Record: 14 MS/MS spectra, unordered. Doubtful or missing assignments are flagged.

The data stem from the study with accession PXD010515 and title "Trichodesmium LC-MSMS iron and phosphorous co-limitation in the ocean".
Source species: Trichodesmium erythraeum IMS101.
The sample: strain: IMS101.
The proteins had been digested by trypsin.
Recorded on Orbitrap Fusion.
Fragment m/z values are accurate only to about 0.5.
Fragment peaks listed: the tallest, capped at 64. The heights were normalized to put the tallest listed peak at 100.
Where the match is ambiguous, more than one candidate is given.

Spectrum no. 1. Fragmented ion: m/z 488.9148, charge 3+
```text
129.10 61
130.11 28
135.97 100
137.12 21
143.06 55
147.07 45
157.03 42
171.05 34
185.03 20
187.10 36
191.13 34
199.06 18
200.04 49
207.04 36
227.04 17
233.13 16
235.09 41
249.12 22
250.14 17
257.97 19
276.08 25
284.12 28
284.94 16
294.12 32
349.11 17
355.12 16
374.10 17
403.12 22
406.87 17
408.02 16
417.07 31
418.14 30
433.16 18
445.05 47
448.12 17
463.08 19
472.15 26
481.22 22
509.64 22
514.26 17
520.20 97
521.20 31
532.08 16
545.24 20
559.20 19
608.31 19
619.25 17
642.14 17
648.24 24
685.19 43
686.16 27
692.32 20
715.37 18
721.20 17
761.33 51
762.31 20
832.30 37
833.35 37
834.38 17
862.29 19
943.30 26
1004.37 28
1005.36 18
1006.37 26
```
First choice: IAYLGDFC[Carbamidomethyl]QIHK
Probability: 0.95
Alternatives: nothing close
PTMs: carbamidomethylation on C8
Matched intensity: 28%
Observed mass: 1463.723 Da
Assigned peaks: 129.10 (y1-H2O+) | 135.97 (imm(Y)) | 147.07 (y1+) | 157.03 (a2+) | 185.03 (b2+) | 199.06 (y3++) | 284.12 (y2+) | 417.07 (y6++) | 433.16 (a4+) | 559.20 (y9++) | 685.19 (y5+) | 832.30 (y6+) | 1004.37 (y8+) | 1005.36 (y8+ iso1)

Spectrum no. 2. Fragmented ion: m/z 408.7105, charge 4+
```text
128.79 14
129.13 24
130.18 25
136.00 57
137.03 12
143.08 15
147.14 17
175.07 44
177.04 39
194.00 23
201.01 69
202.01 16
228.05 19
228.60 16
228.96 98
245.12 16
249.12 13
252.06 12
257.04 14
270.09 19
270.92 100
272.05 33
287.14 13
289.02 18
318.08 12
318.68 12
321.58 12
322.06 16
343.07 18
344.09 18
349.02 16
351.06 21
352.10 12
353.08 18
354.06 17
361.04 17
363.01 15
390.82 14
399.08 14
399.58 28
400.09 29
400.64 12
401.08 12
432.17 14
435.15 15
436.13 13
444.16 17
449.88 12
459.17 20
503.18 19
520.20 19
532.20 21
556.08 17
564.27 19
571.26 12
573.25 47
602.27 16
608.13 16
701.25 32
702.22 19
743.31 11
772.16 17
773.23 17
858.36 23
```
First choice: FGLNSIDLAHEC[Carbamidomethyl]KK
Probability: 0.30
Alternatives: GNVQGVM[Oxidation]ADLNWALK (0.10)
Different peptides fit this precursor.
Observed mass: 1630.813 Da
Assigned peaks under the best match: 147.14 (y1+) | 177.04 (a2+) | 318.08 (b3+) | 432.17 (b4+) | 435.15 (y3+) | 564.27 (y4+) | 701.25 (y5+) | 702.22 (y5+ iso1) | 743.31 (b13++ or y13++)

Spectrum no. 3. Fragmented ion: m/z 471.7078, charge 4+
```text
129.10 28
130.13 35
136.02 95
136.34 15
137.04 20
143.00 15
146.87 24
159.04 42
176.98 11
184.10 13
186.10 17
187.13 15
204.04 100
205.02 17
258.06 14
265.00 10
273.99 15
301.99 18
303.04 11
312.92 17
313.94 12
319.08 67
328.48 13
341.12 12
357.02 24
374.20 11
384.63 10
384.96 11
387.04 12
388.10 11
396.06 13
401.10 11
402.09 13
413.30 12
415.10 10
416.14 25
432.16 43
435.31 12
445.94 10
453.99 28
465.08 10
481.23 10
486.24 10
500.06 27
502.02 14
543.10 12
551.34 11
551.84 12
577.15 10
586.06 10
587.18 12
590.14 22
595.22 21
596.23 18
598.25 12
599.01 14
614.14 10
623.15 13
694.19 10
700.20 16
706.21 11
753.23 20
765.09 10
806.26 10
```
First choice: QQRQPDESFGDFC[Carbamidomethyl]NR
Probability: 0.70
Alternatives: nothing close
Observed mass: 1882.802 Da
Assigned peaks: 413.30 (b3+) | 432.16 (y3-NH3+) | 502.02 (y8++) | 587.18 (b10++) | 753.23 (b6+)

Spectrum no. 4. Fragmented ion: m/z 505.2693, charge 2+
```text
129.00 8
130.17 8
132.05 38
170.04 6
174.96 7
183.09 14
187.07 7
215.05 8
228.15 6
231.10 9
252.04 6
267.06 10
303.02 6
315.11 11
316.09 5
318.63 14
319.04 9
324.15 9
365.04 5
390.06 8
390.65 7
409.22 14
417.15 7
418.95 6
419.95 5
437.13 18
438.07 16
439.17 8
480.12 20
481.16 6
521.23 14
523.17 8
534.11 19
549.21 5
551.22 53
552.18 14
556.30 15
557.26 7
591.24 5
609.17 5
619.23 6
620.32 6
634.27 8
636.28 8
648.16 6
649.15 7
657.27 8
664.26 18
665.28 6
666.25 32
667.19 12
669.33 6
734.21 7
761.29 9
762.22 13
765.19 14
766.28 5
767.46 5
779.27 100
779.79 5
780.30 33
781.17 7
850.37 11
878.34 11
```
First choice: TENLTYIR
Probability: 0.45
Alternatives: nothing close
Observed mass: 1008.524 Da
Assigned peaks: 174.96 (y1+) | 231.10 (b2+) | 534.11 (y4-H2O+) | 761.29 (y6-H2O+) | 779.27 (y6+)

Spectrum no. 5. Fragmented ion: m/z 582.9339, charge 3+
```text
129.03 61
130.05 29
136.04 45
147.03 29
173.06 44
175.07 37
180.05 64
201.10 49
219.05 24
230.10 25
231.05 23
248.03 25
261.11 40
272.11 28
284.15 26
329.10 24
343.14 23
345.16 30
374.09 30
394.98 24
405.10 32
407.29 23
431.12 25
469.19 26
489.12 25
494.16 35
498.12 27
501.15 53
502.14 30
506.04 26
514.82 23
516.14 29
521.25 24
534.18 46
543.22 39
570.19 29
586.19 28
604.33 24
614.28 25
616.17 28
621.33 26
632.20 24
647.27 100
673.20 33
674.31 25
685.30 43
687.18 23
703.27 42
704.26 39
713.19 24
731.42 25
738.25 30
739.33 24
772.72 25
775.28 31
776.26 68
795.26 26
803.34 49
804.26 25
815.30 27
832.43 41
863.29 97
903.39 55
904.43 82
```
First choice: unidentified
Observed mass: 1745.780 Da

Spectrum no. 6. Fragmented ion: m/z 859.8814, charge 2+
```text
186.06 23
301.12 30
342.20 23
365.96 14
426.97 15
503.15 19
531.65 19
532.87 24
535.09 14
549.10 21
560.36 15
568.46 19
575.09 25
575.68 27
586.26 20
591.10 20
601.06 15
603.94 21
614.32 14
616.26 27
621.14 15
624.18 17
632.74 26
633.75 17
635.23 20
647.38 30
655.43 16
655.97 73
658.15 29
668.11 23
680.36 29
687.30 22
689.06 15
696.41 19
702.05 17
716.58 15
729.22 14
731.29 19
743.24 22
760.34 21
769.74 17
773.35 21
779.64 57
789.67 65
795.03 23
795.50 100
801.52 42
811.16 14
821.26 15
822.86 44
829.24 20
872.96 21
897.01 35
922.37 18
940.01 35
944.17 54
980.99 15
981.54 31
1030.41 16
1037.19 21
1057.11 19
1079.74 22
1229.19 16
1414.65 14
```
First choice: unidentified
Observed mass: 1717.748 Da

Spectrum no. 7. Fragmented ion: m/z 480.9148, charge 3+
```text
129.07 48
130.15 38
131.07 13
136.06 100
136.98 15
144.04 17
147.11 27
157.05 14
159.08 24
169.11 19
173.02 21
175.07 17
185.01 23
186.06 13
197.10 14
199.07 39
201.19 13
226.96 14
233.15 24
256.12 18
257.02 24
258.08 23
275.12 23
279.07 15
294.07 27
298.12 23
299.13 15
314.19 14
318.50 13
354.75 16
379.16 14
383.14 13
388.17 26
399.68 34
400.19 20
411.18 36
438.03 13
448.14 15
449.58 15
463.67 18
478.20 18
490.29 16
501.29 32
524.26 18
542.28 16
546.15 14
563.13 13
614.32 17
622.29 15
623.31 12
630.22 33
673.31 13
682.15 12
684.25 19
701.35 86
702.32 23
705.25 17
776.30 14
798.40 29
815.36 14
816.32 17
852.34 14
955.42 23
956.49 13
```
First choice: NWGKPTQSTFFK
Probability: 0.50
Alternatives: nothing close
Observed mass: 1439.723 Da
Assigned peaks: 129.07 (y1-H2O+) | 147.11 (y1+) | 159.08 (imm(W)) | 294.07 (y2+) | 379.16 (y6++) | 478.20 (y8++) | 524.26 (y4-H2O+) | 542.28 (y4+ or y9++) | 684.25 (b6+) | 955.42 (y8+) | 956.49 (y8+ iso1)

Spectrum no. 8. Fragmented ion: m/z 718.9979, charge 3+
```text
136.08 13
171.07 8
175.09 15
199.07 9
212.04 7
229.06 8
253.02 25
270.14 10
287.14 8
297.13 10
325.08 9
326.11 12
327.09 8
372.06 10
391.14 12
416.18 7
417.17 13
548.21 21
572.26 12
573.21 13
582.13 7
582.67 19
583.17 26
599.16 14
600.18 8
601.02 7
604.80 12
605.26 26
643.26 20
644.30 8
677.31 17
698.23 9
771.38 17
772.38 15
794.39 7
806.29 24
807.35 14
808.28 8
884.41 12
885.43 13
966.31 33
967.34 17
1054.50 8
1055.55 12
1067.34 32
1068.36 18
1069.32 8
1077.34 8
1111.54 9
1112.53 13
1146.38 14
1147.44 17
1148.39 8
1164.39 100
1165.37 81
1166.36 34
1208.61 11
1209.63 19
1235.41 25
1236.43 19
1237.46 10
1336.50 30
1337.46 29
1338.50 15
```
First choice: no confident match
Observed mass: 2153.972 Da

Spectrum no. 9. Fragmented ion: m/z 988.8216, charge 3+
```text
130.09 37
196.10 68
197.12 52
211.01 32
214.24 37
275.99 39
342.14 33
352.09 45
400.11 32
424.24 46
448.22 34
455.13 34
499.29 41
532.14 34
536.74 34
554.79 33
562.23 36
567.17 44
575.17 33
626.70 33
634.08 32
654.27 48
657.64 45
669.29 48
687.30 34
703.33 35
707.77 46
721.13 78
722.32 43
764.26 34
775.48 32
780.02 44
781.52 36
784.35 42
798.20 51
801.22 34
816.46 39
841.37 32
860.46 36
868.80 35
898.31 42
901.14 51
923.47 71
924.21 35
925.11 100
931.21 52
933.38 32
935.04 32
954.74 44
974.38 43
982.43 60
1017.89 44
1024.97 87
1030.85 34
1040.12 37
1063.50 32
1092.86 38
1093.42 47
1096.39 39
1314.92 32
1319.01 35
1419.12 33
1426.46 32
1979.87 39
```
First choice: QLPIISDFNFGKGEENLEVLSNEDEK
Probability: 0.55
Alternatives: nothing close
Observed mass: 2963.443 Da
Assigned peaks: 214.24 (a2+) | 275.99 (y2+) | 634.08 (y5+) | 721.13 (y6+) | 722.32 (y6+ iso1) | 933.38 (y8+) | 1419.12 (y25++)

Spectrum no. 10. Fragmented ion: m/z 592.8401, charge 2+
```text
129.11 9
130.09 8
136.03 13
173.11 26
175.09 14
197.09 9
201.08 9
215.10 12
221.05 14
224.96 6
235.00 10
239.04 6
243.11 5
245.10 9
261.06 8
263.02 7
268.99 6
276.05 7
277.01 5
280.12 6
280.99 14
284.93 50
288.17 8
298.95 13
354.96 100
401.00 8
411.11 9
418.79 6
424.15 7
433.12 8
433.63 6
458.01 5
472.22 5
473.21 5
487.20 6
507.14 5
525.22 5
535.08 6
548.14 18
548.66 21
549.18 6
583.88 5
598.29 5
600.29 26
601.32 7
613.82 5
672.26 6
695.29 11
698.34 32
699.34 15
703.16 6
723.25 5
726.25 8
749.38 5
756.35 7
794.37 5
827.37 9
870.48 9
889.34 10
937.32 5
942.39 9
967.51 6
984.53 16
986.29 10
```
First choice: TVNNGVLQALR
Probability: 0.98
Alternatives: nothing close
PTMs: none
Matched intensity: 25%
Observed mass: 1183.666 Da
Assigned peaks: 173.11 (a2+) | 175.09 (y1+) | 201.08 (b2+) | 288.17 (y2+) | 411.11 (b4-H2O+) | 487.20 (y4+) | 583.88 (p-H2O++) | 600.29 (y5+) | 601.32 (y5+ iso1) | 698.34 (b7+) | 756.35 (y7+) | 870.48 (y8+) | 967.51 (y9-NH3+) | 984.53 (y9+)

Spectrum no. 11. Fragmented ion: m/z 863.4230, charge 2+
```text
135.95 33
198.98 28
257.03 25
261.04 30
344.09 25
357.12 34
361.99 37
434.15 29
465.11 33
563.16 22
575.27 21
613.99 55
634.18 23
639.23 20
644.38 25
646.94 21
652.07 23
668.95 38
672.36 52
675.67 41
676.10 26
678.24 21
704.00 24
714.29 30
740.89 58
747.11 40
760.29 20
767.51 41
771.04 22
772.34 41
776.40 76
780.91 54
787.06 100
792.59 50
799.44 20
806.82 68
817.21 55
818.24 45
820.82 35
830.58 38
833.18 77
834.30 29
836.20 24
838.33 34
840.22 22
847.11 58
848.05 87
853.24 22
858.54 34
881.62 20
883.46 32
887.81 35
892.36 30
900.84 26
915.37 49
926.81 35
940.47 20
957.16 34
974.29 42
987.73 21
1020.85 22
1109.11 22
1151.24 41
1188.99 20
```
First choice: YPTIETMQQSIEASK
Probability: 0.25
Alternatives: nothing close
Observed mass: 1724.831 Da
Assigned peaks: 261.04 (b2+) | 344.09 (b3-H2O+) | 361.99 (b3+) | 434.15 (y4+) | 634.18 (y6+) | 836.20 (b7+)

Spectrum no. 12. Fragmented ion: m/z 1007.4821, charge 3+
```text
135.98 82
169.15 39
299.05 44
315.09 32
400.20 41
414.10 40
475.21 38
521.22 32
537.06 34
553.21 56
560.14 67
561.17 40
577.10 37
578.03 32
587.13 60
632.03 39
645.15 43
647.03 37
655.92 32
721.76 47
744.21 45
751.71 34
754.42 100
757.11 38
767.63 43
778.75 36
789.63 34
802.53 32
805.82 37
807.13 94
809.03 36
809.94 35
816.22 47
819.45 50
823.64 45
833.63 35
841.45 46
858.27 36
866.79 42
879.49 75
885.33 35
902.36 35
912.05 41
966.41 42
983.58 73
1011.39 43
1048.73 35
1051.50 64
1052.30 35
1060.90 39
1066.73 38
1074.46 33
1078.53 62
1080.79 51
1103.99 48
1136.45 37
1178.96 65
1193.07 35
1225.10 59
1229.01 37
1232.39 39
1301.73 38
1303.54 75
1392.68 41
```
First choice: unassigned
Observed mass: 3019.424 Da

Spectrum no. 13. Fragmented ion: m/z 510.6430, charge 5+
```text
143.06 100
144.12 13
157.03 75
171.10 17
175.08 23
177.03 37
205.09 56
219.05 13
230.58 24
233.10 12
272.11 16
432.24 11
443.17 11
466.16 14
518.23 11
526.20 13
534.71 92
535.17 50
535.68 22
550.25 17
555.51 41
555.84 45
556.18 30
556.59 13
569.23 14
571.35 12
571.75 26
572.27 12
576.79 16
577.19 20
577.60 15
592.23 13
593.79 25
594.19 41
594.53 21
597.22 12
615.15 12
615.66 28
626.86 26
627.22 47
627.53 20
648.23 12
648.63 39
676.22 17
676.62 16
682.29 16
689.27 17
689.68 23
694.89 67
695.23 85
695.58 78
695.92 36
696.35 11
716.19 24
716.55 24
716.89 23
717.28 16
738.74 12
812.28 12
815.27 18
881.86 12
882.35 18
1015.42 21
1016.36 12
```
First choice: GITMGFVDLM[Oxidation]REDHVEQDRER
Probability: 0.85
Alternatives: GITM[Oxidation]GFVDLMREDHVEQDRER (0.10)
Positional isomers that this scan does not fully resolve.
PTMs: oxidation on M10
Matched intensity: 18%
Observed mass: 2548.179 Da
Assigned peaks under the best match: 143.06 (a2+) | 157.03 (y1-H2O+) | 171.10 (b2+) | 175.08 (y1+) | 272.11 (b3+) | 577.19 (y13+++) | 648.63 (y15+++) | 716.55 (y17+++)

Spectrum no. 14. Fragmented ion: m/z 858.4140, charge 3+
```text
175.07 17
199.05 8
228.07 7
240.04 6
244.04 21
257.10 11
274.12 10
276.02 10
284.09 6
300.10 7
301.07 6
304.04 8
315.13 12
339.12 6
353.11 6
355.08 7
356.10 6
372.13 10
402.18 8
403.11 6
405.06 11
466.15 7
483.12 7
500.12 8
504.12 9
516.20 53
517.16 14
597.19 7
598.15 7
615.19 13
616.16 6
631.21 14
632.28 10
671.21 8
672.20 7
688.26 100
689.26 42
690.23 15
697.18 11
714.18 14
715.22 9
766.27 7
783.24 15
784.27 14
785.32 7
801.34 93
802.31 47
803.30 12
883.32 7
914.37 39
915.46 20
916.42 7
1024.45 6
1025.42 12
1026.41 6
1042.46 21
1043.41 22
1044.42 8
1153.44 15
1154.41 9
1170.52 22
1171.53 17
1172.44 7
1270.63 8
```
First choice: no confident match
Observed mass: 2572.220 Da